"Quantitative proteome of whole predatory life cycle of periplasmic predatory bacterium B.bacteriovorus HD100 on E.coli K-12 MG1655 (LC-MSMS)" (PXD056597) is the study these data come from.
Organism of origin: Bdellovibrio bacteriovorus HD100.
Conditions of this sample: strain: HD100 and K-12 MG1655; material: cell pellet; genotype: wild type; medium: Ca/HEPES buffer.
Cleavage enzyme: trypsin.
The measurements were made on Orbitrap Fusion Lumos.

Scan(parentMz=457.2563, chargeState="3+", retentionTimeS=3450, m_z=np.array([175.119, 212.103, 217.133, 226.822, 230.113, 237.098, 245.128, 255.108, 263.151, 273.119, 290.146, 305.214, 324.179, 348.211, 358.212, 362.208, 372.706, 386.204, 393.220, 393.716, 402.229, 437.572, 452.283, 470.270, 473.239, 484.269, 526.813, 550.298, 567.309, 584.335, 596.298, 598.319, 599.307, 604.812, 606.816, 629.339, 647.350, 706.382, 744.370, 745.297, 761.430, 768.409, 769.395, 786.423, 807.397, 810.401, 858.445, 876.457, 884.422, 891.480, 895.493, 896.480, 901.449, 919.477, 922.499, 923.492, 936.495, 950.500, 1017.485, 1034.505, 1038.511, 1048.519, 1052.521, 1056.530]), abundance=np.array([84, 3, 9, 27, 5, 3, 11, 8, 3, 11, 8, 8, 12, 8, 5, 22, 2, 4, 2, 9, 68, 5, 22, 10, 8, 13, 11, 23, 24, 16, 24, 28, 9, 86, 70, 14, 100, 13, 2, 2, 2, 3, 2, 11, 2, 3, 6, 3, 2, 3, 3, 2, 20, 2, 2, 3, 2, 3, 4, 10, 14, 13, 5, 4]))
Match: [TMTpro]-FDRPFIDR, near certain
Chemical formula: C57[13C]7H97N15[15N]2O16
Mass error: -0.3 ppm
Intensity explained: 58%
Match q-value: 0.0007
Source protein: DNA polymerase III polC-type (polC, Q6ML77)
Neutral mass: 1368.747 Da
Residues the ladder does not order: none
Fragment matches: 175.119 -> y1, 290.146 -> y2, 550.298 -> y4, 647.350 -> y5, 324.179 -> y5(2+), 402.229 -> y6(2+), 452.283 -> b1, 567.309 -> b2, 362.208 -> b3(2+), 484.269 -> b5(2+), 598.319 -> b7(2+), 273.119 -> y2-NH3, 386.204 -> y3-NH3, 629.339 -> y5-H2O, 786.423 -> y6-NH3, 393.220 -> y6-H2O(2+), 393.716 -> y6-NH3(2+), 901.449 -> y7-NH3, 706.382 -> b3-NH3, 950.500 -> b5-NH3, 217.133 -> internal-PF-CO, 245.128 -> internal-PF, 358.212 -> internal-PFI, 473.239 -> internal-PFID, 305.214 -> tag ion